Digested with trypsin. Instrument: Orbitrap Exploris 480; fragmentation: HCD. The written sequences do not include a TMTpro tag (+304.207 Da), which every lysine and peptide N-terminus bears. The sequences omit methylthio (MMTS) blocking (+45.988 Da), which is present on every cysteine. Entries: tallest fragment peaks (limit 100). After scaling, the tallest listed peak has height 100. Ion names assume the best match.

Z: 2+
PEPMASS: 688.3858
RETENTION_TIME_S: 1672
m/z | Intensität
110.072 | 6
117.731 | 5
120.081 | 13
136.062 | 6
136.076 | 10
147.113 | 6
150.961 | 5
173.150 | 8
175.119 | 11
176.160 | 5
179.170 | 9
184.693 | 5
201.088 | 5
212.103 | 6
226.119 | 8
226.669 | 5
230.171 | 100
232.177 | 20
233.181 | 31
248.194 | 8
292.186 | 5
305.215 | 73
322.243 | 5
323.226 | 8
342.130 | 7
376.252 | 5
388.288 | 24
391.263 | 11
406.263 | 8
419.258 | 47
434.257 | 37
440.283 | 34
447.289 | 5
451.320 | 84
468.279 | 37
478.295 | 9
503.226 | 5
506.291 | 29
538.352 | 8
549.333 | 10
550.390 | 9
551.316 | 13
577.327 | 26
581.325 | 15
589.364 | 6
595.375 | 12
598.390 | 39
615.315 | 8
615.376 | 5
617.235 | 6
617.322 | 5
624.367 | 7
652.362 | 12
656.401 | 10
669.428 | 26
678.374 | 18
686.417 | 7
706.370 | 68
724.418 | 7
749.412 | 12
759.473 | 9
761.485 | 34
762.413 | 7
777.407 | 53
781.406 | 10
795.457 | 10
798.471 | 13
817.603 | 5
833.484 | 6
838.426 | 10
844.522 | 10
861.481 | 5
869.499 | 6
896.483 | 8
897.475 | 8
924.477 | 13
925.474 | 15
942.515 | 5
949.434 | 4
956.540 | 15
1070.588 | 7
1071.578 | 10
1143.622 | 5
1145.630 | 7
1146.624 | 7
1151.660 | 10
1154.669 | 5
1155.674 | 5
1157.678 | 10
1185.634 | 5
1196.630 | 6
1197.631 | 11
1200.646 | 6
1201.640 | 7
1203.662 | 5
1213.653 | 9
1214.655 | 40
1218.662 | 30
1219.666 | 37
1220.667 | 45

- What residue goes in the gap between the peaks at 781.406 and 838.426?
  The peaks are 57.020 apart, matching glycine (G) with residue mass 57.021.

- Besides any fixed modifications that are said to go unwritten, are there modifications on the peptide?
  The answer is no.

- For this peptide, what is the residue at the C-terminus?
  Lysine [K].

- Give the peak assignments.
  451.320 [y(1)], 538.352 [y(2)], 595.375 [y(3)], 724.418 [y(4)], 795.457 [y(5)], 942.515 [y(6)], 434.257 [b(1)], 581.325 [b(2)], 652.362 [b(3)], 781.406 [b(4)], 838.426 [b(5)], 406.263 [a(1)], 624.367 [a(3)], 120.081 [imm F], 305.215 [cleaved tag]

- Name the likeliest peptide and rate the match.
  EFAEGSK [high, 99%]

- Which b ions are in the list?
  b1, b2, b3, b4 and b5.

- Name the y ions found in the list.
  y1, y2, y3, y4, y5 and y6.